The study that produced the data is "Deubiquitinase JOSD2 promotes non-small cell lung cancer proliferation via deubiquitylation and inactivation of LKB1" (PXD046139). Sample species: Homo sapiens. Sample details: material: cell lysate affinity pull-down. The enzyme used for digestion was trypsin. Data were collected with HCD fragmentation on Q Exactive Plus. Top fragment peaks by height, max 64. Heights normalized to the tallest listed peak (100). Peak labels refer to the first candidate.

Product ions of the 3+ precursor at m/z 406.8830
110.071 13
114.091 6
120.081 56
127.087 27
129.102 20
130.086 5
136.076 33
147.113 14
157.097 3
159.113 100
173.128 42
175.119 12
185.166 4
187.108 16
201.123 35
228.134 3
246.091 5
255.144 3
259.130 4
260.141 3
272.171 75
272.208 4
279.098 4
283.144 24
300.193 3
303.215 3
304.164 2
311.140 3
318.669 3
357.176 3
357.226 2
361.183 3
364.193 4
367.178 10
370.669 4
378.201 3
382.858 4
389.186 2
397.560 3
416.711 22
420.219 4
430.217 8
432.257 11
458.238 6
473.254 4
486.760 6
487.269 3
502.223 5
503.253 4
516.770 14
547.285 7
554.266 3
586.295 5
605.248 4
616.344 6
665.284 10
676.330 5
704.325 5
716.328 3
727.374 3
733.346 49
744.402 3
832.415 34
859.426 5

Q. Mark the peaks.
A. y1-H2O = 129.10; y1-NH3 = 130.09; y1 = 147.11; a2 = 159.11; b2 = 187.11; internal-VSL = 300.19; y2 = 303.22; y6^2+ = 367.18; y7^2+ = 416.71; y3 = 432.26; y8^2+ = 473.25; y9^2+ = 516.77; y4 = 547.29; y5 = 676.33; y6-NH3 = 716.33; y6 = 733.35; y7 = 832.42

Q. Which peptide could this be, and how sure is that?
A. SVSLVGEDERK
Confidence in the match: 99%
Competing matches: none found

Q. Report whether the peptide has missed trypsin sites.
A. Missed after R10; count 1.